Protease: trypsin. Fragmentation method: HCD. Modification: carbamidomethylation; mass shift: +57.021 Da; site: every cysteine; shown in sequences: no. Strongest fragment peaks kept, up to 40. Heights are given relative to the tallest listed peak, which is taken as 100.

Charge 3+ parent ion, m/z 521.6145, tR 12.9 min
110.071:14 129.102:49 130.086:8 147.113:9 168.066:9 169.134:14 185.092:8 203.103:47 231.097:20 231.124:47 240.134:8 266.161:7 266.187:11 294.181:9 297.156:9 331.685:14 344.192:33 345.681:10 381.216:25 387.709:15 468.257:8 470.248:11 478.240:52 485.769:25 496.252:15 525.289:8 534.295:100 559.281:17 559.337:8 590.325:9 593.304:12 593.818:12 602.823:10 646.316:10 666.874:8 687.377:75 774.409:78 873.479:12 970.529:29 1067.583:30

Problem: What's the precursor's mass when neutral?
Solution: M = (m/z − 1.00728) × 3 = 1561.822 Da.

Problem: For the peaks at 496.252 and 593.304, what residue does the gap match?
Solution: Gap: 97.052 | Match: proline (P) | Residue mass: 97.053

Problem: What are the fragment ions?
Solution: immonium H (110.07), y1-H2O+ (129.10), y1-NH3+ (130.09), y1+ (147.11), internal SP (185.09), a2+ (203.10), b2+ (231.10), internal KH (266.16), internal PPV (294.18), b5++ (297.16), y6++ (344.19), b6++ (345.68), y7++ (387.71), a4+ (468.26), b4-H2O+ (478.24), y9++ (485.77), b4+ (496.25), y10-H2O++ (525.29), y10++ (534.30), y5+ (590.33), b5+ (593.30), b11++ (593.82), y11++ (602.82), y12++ (666.87), y6+ (687.38), y7+ (774.41), y8+ (873.48), y9+ (970.53), y10+ (1067.58)

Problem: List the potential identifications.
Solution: TEKHPPVSPGRTEK
P(correct): 0.99

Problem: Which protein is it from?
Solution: Ankyrin-2 (ANK2, Q01484), residues 1922 to 1935.